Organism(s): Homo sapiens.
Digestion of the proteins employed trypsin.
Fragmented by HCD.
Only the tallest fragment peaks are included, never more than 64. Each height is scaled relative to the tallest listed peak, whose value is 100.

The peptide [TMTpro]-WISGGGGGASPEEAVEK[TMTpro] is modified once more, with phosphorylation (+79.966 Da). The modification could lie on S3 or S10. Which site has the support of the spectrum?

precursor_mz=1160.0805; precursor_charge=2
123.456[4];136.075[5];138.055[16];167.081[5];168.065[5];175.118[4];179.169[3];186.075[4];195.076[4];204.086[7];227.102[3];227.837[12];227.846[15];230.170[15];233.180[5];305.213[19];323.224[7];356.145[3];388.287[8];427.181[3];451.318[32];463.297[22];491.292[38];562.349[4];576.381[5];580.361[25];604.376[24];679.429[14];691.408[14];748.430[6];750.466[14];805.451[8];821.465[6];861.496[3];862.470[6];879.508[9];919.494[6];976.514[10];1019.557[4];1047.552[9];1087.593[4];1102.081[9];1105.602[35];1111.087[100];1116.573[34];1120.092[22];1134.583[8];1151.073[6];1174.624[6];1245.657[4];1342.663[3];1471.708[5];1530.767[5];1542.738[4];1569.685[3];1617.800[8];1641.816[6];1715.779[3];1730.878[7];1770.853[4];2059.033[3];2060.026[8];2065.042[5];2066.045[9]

When tested against b3 at 691.408, b8 at 976.514 and b9 at 1047.552, the placement at S10 holds and the placement at S3 does not. The answer is S10, corresponding to [TMTpro]-WISGGGGGAS[Phospho]PEEAVEK[TMTpro].

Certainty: 0.99
Peak annotations:
int PE 227.102
tag ion 305.213
int PEE 356.145
int PEEA 427.181
y1 451.318
a1 463.297
b1 491.292
y2-H2O 562.349
a2 576.381
y2 580.361
b2 604.376
y3 679.429
b3 691.408
b4 748.430
y4 750.466
b5 805.451
y5-H2O 861.496
b6 862.470
y5 879.508
b7 919.494
b8 976.514
a9 1019.557
b9 1047.552
y7-H2O 1087.593
y7 1105.602
prec-H3PO4^2+ 1111.087
b10-H3PO4 1116.573
prec-H2O^2+ 1151.073
y8-H3PO4 1174.624
y9-H3PO4 1245.657
b12-H3PO4 1342.663
b13-H3PO4 1471.708
y14-H3PO4 1530.767
b14-H3PO4 1542.738
b13 1569.685
y15-H3PO4 1617.800
b15-H3PO4 1641.816
y15 1715.779
y16-H3PO4 1730.878
b16-H3PO4 1770.853